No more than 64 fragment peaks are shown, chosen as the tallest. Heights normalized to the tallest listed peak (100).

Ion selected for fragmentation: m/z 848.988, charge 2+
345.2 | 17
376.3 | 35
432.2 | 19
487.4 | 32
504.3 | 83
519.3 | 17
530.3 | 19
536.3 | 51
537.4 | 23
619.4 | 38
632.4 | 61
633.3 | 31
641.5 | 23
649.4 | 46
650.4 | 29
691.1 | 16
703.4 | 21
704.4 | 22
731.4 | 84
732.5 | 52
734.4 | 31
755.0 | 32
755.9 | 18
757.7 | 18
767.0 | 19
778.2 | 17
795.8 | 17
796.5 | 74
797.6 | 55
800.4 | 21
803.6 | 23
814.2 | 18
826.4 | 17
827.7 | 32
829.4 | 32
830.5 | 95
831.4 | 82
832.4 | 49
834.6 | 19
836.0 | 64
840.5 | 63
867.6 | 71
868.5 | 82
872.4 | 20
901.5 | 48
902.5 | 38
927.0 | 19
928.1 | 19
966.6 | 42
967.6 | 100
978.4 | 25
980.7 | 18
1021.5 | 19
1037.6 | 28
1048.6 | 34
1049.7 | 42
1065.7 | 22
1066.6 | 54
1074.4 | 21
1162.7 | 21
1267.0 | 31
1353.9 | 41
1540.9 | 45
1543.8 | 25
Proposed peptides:
- [TMT6plex]-DSSLVVAFIC[Carbamidomethyl]K[TMT6plex]	0.99
Modified residues: a TMT 6/10/11-plex tag on the N-terminus, carbamidomethylation on C10 and a TMT 6/10/11-plex tag on K11
Calculated mass: 1695.9635 Da
Matched intensity: 35%
Cleavages seen: 10 of 10
Species: Homo sapiens
Observed mass: 1695.961 Da
Labelled peaks:
m/z 345.2: b1
m/z 376.3: y1
m/z 432.2: b2
m/z 519.3: b3
m/z 536.3: y2
m/z 537.4: y2 isotope
m/z 632.4: b4
m/z 633.3: b4 isotope
m/z 649.4: y3
m/z 731.4: b5
m/z 732.5: b5 isotope
m/z 796.5: y4
m/z 830.5: b6
m/z 867.6: y5
m/z 901.5: b7
m/z 966.6: y6
m/z 1048.6: b8
m/z 1065.7: y7

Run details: The analysed material came from Homo sapiens. Experimental condition: fraction: 2. Digestion protease: trypsin. The peptide ions were fragmented by CID; the mass spectrometer was Orbitrap Fusion Lumos. Expect fragment mass errors of up to 0.5 m/z.